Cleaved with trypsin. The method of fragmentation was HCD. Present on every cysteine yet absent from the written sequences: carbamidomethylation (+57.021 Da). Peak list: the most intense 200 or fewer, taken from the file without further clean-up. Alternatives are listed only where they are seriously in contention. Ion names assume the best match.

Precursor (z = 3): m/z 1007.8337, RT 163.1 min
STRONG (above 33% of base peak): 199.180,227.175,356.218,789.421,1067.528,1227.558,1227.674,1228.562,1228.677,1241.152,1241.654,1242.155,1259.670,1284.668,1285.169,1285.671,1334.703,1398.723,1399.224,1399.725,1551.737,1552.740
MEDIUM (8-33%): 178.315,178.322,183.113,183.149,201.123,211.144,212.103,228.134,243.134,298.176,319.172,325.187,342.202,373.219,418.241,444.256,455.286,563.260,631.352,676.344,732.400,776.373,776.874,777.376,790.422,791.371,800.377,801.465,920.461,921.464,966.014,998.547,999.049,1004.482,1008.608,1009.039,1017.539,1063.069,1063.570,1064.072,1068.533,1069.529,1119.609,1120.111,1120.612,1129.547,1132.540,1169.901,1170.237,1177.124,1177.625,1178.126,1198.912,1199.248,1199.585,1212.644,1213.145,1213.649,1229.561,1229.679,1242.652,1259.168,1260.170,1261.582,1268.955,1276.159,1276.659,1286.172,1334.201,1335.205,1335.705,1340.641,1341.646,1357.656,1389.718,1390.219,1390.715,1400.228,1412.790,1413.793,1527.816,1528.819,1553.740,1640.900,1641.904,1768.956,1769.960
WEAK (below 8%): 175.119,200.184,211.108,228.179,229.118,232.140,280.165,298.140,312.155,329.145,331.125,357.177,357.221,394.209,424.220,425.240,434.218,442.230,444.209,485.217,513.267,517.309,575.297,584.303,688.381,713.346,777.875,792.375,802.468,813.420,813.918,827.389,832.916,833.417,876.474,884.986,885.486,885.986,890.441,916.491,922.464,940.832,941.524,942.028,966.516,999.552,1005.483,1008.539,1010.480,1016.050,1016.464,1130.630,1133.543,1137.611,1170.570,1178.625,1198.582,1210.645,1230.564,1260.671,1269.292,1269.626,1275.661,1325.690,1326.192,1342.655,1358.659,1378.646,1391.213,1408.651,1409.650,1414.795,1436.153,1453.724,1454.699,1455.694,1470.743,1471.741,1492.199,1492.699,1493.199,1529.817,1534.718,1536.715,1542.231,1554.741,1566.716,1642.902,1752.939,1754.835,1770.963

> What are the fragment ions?
- y1, 175.119
- y2, 232.140
- y3, 319.172
- y4, 418.241
- y5, 517.309
- y6, 631.352
- y7, 732.400
- y8, 789.421
- y9, 920.461
- y10, 1067.528
- y11, 1227.558
- y12, 1340.641
- y13, 1454.699
- y14, 1551.737
- y14^2, 776.373
- y15^2, 832.916
- b11, 1016.464
- b12, 1129.547
- b14, 1357.656
- b15, 1470.743
- y14-NH3, 1534.718
- b4-H2O, 329.145
- b5-H2O, 442.230
- b6-H2O, 513.267
- b7-H2O, 584.303
- b9-H2O, 827.389
- b15-NH3, 1453.724
- internal-LPN, 325.187
- internal-LLD, 342.202
- internal-PNIC, 485.217
- y14^2 isotope, 776.874
- y14^2 2nd isotope, 777.376
- y14^2 3rd isotope, 777.875
- y8 isotope, 790.422
- y15^2 isotope, 833.417
- y9 isotope, 921.464
- y9 2nd isotope, 922.464
- y10 isotope, 1068.533
- y10 2nd isotope, 1069.529
- y11 isotope, 1228.562
- y11 2nd isotope, 1229.561
- y11 3rd isotope, 1230.564
- y12 isotope, 1341.646
- y12 2nd isotope, 1342.655
- b14 isotope, 1358.659
- y13 isotope, 1455.694
- b15 isotope, 1471.741
- y14 isotope, 1552.740
- y14 2nd isotope, 1553.740
- y14 3rd isotope, 1554.741

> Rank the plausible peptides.
1. SASTLAADQGNLLDLPNICFMGTNVVSGR, 0.99
Probably mixed in: IIEVSGADIENIQLDGKPLTDLLMAPTR, charge 3, m/z 1008.21; its peaks: b2 227.175, b3 356.218, y3 373.219, y4 444.256, b4 455.286, y5 575.297, y6 688.381, y7 801.465, y8 916.491, y9 1017.539, y10 1130.630, y11 1227.674, y13 1412.790, y14 1527.816, y15 1640.900, y16 1768.956